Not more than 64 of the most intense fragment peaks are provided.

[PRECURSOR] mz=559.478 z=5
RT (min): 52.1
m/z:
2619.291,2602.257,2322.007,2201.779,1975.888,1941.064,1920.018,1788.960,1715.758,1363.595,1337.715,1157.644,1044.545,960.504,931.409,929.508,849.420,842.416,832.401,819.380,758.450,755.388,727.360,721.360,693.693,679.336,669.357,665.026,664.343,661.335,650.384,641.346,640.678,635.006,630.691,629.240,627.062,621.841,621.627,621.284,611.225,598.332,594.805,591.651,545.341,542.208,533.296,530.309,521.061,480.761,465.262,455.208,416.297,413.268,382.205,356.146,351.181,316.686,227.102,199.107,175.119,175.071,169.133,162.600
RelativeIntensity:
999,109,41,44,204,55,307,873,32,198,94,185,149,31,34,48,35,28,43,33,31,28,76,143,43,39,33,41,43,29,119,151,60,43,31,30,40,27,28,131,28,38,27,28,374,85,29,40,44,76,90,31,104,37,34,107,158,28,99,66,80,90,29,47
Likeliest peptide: SSPEEADSAMAARPHVLDGNNVELKR
Certainty: very likely, 90%
Mods: none
Monoisotopic mass: 2792.3512 Da
Explained intensity: 41%
Bonds covered: 10 of 25
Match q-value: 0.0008
From protein: Heterogeneous nuclear ribonucleoprotein A0-like (LOC113057836, A0A6P6L9C7)
Location: 55-80
Termini: one end was not made by the enzyme
Interpreted peaks: b2 (175.071); y1 (175.119); internal PE-CO (199.107); internal PE (227.102); internal PEE (356.146); y3 (416.297); y8^2 (465.262); internal PEEAD (542.208); y4 (545.341); internal PEEADS (629.240); y17^3 (640.678); y21^3 (755.388); y6 (758.450); y8 (929.508); y17^2 (960.504); y9 (1044.545); y16 (1788.960); y17 (1920.018)

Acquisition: This sample is of Carassius carassius origin. The sample: material: brain; extract: phosphopeptides (TiO2 enrichment). The proteins had been digested by trypsin. The experiment used Q Exactive as its mass spectrometer.